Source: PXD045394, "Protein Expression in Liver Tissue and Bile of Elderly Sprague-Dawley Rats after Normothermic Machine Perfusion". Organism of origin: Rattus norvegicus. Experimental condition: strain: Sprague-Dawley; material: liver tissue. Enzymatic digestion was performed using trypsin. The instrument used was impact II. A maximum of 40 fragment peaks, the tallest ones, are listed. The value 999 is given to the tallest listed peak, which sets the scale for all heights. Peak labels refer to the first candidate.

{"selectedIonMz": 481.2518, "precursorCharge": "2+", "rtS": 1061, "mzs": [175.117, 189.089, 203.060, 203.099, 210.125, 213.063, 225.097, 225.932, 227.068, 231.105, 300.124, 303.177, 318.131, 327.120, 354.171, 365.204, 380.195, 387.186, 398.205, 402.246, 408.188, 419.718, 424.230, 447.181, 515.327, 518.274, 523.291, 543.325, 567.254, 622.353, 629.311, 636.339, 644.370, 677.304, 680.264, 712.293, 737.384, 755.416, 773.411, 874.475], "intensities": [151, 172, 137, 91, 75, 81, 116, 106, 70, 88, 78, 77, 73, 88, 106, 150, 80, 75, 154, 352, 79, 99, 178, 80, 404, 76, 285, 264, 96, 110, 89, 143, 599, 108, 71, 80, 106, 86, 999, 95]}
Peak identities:
175.117,y1
189.089,b2
300.124,b3-H2O
303.177,y2
318.131,b3
402.246,y3
447.181,b4
515.327,y4
644.370,y5
755.416,y6-H2O
773.411,y6
874.475,y7
Peptide candidates: {"STEEIVQR": "99%"}
Modified residues: none
Molecular formula: C39H68N12O16
Monoisotopic mass: 960.4876 Da
Mass error: +1.5 ppm
Matched intensity: 50%
Backbone bonds with an ion: 7 of 7
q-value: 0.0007
Protein's organism: Rattus norvegicus
Measured neutral mass: 960.489 Da